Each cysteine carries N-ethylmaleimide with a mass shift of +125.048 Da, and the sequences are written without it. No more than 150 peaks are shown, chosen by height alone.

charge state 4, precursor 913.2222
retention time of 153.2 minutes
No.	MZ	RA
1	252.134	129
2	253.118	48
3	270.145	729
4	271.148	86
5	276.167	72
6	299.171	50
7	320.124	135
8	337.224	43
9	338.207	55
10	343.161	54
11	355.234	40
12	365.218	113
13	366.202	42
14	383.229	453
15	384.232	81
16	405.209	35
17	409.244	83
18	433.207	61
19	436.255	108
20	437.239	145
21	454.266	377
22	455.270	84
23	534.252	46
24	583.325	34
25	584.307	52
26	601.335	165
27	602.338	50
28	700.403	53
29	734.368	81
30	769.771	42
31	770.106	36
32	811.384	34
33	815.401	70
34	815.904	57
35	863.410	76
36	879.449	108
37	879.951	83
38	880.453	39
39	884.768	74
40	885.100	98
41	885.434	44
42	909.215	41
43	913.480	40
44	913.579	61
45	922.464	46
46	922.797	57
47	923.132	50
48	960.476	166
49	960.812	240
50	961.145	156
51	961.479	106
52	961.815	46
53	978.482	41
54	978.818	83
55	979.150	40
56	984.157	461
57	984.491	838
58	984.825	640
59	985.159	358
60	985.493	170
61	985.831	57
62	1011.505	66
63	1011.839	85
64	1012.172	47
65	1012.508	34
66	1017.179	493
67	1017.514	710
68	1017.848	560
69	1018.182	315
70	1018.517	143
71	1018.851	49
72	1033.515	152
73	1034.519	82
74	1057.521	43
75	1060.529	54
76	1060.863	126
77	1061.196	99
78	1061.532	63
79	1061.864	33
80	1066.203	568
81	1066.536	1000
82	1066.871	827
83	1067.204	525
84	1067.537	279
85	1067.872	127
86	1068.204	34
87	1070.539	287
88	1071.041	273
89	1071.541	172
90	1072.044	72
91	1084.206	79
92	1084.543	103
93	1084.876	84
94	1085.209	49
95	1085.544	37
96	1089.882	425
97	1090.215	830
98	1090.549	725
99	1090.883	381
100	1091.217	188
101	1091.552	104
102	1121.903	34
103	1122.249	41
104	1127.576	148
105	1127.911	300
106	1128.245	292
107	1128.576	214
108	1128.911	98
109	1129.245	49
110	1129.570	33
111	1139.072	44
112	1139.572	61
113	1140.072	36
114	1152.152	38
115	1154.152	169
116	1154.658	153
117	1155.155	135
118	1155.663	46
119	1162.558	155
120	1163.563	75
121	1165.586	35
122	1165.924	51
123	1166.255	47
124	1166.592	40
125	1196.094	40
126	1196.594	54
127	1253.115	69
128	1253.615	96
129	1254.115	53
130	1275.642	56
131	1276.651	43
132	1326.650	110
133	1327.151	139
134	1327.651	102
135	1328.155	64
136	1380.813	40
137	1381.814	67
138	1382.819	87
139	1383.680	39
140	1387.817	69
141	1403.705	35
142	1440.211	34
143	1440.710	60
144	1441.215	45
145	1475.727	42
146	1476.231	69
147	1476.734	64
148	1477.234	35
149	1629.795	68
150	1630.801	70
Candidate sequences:
#1 [Acetyl]-LNLAFVANLFNNHPGLDKPEQIEGLESIEETR (0.65)
Fragment annotation: 252.134 [b2-H2O], 253.118 [b2-NH3], 270.145 [b2], 271.148 [b2 iso1], 276.167 [y2], 299.171 [internal-NLA], 355.234 [a3], 365.218 [b3-H2O], 366.202 [b3-NH3], 383.229 [b3], 384.232 [b3 iso1], 405.209 [y3], 436.255 [b4-H2O], 437.239 [b4-NH3], 454.266 [b4], 455.270 [b4 iso1], 534.252 [y4], 583.325 [b5-H2O], 584.307 [b5-NH3], 601.335 [b5], 602.338 [b5 iso1], 700.403 [b6], 734.368 [y6], 815.401 [y14²⁺], 815.904 [y14²⁺ iso1], 863.410 [y7], 879.449 [y15²⁺], 879.951 [y15²⁺ iso1], 880.453 [y15²⁺ iso2], 884.768 [y23³⁺], 885.100 [y23³⁺ iso1], 885.434 [y23³⁺ iso2], 922.464 [y24³⁺], 922.797 [y24³⁺ iso1], 923.132 [y24³⁺ iso2], 960.476 [y25³⁺], 960.812 [y25³⁺ iso1], 961.145 [y25³⁺ iso2], 961.479 [y25³⁺ iso3], 984.157 [y26³⁺], 984.491 [y26³⁺ iso1], 984.825 [y26³⁺ iso2], 985.159 [y26³⁺ iso3], 1017.179 [y27³⁺], 1017.514 [y27³⁺ iso1], 1017.848 [y27³⁺ iso2], 1018.182 [y27³⁺ iso3], 1033.515 [y9], 1034.519 [y9 iso1], 1066.203 [y28³⁺], 1066.536 [y28³⁺ iso1], 1066.871 [y28³⁺ iso2], 1067.204 [y28³⁺ iso3], 1070.539 [y19²⁺], 1071.041 [y19²⁺ iso1], 1071.541 [y19²⁺ iso2], 1072.044 [y19²⁺ iso3], 1089.882 [y29³⁺], 1090.215 [y29³⁺ iso1], 1090.549 [y29³⁺ iso2], 1090.883 [y29³⁺ iso3], 1127.576 [y30³⁺], 1127.911 [y30³⁺ iso1], 1128.245 [y30³⁺ iso2], 1128.576 [y30³⁺ iso3], 1139.072 [y20²⁺], 1139.572 [y20²⁺ iso1], 1140.072 [y20²⁺ iso2], 1162.558 [y10], 1163.563 [y10 iso1], 1165.586 [y31³⁺], 1165.924 [y31³⁺ iso1], 1166.255 [y31³⁺ iso2], 1166.592 [y31³⁺ iso3], 1196.094 [y21²⁺], 1196.594 [y21²⁺ iso1], 1253.115 [y22²⁺], 1253.615 [y22²⁺ iso1], 1254.115 [y22²⁺ iso2], 1275.642 [y11], 1276.651 [y11 iso1], 1326.650 [y23²⁺], 1327.151 [y23²⁺ iso1], 1327.651 [y23²⁺ iso2], 1328.155 [y23²⁺ iso3], 1403.705 [y12], 1440.211 [y25²⁺], 1440.710 [y25²⁺ iso1], 1441.215 [y25²⁺ iso2], 1475.727 [y26²⁺], 1476.231 [y26²⁺ iso1], 1476.734 [y26²⁺ iso2], 1477.234 [y26²⁺ iso3], 1629.795 [y14], 1630.801 [y14 iso1]

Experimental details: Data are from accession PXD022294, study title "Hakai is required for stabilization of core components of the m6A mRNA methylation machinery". Source organism: Drosophila melanogaster. The proteins underwent trypsin digestion. The measurements used Q Exactive Plus as the mass spectrometer and HCD for fragmentation.